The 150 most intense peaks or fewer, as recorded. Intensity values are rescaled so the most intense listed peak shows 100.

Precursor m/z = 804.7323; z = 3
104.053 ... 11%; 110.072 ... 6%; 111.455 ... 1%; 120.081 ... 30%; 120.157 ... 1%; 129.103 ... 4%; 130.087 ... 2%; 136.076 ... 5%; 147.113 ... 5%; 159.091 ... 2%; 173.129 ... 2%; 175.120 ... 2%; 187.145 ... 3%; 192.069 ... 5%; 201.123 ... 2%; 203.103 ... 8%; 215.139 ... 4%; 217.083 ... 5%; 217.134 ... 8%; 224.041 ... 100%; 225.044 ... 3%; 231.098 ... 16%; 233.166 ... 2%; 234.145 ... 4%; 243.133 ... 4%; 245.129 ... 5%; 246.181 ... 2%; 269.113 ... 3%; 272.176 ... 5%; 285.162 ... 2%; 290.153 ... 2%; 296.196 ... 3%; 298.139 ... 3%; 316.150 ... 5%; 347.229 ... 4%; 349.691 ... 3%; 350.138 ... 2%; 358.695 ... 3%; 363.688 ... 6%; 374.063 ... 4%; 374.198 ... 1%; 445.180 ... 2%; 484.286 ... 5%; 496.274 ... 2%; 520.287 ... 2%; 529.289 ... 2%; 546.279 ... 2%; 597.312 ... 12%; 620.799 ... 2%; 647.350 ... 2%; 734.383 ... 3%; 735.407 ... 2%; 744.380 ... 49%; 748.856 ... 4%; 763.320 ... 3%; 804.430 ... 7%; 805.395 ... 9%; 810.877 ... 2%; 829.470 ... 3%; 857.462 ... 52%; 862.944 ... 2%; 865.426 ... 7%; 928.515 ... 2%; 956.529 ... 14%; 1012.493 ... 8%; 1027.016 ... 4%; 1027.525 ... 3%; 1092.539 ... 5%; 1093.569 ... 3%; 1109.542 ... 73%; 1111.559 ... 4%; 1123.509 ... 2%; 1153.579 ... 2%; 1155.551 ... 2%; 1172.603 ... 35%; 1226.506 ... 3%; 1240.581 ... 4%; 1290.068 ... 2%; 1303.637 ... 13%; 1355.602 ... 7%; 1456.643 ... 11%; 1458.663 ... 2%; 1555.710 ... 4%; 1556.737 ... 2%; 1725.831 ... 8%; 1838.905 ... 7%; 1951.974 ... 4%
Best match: RGAPNTFIVTDMPFMSYHLSK [0.99]
Mods: none; Formula: C109H166N28O30S2; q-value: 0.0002; Protein: 3-methyl-2-oxobutanoate hydroxymethyltransferase (panB, P52996); Protein positions: 72-92; Neutral mass: 2411.175 Da; Residues whose order the peaks leave open: R1-A3, P4-T6
Peaks accounted for: 104.053 -> M immonium, 110.072 -> H immonium, 120.081 -> F immonium, 129.103 -> y(1)-H2O, 130.087 -> y(1)-NH3, 136.076 -> Y immonium, 147.113 -> y(1), 173.129 -> internal VT-CO, 201.123 -> internal VT, 217.083 -> internal TD, 217.134 -> internal PF-CO, 234.145 -> y(2), 245.129 -> internal PF, 285.162 -> b(3), 290.153 -> b(6)-H2O 2+, 298.139 -> internal VTD-H2O, 316.150 -> internal VTD, 347.229 -> y(3), 358.695 -> y(6)-H2O 2+, 363.688 -> b(7)-H2O 2+, 484.286 -> y(4), 520.287 -> b(10)-H2O 2+, 529.289 -> b(10) 2+, 546.279 -> y(9)-H2O 2+, 597.312 -> b(6), 620.799 -> y(10) 2+, 647.350 -> y(5), 734.383 -> y(6), 744.380 -> b(7), 763.320 -> internal PFMSYH, 829.470 -> a(8), 857.462 -> b(8), 865.426 -> y(7), 956.529 -> b(9), 1012.493 -> y(8), 1092.539 -> y(9)-NH3, 1109.542 -> y(9), 1172.603 -> b(11), 1240.581 -> y(10), 1303.637 -> b(12), 1355.602 -> y(11), 1456.643 -> y(12), 1555.710 -> y(13)

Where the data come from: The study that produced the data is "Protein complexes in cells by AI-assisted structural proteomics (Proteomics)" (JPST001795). The origin of the sample is Bacillus subtilis subsp. subtilis str. 168. Recorded for this sample: strain: 168. Proteolysis was carried out with trypsin. MS used: Q Exactive.